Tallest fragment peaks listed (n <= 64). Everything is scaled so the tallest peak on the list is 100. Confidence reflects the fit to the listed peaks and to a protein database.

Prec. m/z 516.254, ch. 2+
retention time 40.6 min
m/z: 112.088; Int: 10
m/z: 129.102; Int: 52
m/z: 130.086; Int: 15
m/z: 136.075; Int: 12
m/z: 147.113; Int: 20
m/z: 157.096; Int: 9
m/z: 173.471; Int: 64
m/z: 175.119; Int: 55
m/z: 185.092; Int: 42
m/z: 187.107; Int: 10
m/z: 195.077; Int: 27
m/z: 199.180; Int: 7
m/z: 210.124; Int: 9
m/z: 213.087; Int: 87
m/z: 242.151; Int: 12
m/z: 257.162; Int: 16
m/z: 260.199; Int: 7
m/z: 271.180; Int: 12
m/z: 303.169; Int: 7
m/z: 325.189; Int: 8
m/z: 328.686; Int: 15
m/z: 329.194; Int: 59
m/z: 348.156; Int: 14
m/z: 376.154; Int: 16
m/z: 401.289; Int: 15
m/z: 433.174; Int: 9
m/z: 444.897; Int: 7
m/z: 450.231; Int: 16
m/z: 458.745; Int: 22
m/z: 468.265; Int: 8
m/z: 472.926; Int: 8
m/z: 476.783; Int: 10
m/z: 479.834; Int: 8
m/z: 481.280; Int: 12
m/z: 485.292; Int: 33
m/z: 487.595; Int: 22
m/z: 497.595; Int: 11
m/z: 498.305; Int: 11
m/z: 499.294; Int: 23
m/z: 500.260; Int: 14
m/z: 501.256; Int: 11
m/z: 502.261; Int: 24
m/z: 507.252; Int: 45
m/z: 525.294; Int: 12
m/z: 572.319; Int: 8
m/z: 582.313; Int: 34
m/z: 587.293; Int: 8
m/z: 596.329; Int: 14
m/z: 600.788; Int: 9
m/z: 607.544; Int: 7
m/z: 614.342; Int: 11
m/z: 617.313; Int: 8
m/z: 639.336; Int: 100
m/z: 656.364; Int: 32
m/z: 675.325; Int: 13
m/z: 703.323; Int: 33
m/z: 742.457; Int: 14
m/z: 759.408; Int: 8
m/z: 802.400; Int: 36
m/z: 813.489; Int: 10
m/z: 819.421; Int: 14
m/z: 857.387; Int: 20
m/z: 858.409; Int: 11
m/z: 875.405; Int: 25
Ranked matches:
- [+27.9949]-SPYGGGRPGR (80%)
- S[+27.9949]PYGGGRPGR (10%)
From protein: Small ribosomal subunit protein uS4 (RPS9, P46781)
Protein positions: 163-172
Taxon: Homo sapiens
Fragment annotation, taking the likeliest candidate:
* 175.12 = y1
* 329.19 = y3
* 485.29 = y4
* 656.36 = y7
* 328.69 = y7^2+
* 819.42 = y8
* 458.75 = y9^2+
* 213.09 = b2
* 376.15 = b3
* 433.17 = b4
* 703.32 = b7
* 857.39 = b9
* 468.27 = y4-NH3
* 525.29 = y5-NH3
* 582.31 = y6-NH3
* 639.34 = y7-NH3
* 802.40 = y8-NH3
* 450.23 = y9-NH3^2+
* 195.08 = b2-H2O
* 185.09 = a2
* 348.16 = a3
* 675.33 = a7
* 507.25 = precursor-H2O^2+
* 112.09 = Imm-R-NH3
* 136.08 = Imm-Y

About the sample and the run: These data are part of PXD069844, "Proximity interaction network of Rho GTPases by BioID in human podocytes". Taxonomy: Homo sapiens. The sample: material: immortalized podocytes, streptavidin pulldown; treatment: BioID bait Cdc42; genotype: wild type. Proteins were proteolysed with trypsin. Spectra were acquired on Orbitrap Fusion.